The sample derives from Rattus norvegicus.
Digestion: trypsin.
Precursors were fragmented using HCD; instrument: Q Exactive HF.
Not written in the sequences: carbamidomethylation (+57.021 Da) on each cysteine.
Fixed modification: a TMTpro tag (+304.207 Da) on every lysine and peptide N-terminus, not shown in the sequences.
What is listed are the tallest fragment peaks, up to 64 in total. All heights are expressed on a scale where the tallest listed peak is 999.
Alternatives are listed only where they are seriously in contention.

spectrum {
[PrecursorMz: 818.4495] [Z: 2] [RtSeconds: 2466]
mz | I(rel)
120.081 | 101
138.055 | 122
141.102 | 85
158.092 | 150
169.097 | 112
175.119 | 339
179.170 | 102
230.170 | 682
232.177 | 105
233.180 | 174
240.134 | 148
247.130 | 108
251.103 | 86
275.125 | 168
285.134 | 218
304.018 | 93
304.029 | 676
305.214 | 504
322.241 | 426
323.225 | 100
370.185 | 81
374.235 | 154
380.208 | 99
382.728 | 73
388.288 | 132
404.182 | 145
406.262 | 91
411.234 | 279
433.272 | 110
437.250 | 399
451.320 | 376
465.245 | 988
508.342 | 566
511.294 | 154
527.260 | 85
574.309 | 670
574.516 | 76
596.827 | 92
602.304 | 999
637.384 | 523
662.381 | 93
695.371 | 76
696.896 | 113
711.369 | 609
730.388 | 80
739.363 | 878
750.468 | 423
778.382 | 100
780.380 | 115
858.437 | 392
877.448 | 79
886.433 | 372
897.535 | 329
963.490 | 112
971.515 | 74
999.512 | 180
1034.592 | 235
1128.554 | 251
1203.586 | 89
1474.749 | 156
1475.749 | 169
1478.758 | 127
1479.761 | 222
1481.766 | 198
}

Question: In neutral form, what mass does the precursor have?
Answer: Subtract 1.00728 from the m/z and multiply the result by 2: 1634.884 Da.

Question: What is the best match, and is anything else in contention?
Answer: CHHFLEGK [99%]

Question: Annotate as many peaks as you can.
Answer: 451.320 = y1, 508.342 = y2, 637.384 = y3, 750.468 = y4, 897.535 = y5, 1034.592 = y6, 465.245 = b1, 602.304 = b2, 739.363 = b3, 886.433 = b4, 999.512 = b5, 1128.554 = b6, 437.250 = a1, 574.309 = a2, 711.369 = a3, 858.437 = a4, 971.515 = a5, 247.130 = internal HH-CO, 275.125 = internal HH, 285.134 = internal HF, 527.260 = internal HFLE, 120.081 = immonium F, 305.214 = tag ion

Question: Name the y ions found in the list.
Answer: y1, y2, y3, y4, y5 and y6.

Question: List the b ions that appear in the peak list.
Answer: b1, b2, b3, b4, b5 and b6.

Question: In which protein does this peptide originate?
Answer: Protein disulfide-isomerase (P4hb, P04785), residues 345 to 352.

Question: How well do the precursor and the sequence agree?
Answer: That is an error of -0.2 ppm, since the calculated m/z is 818.4497.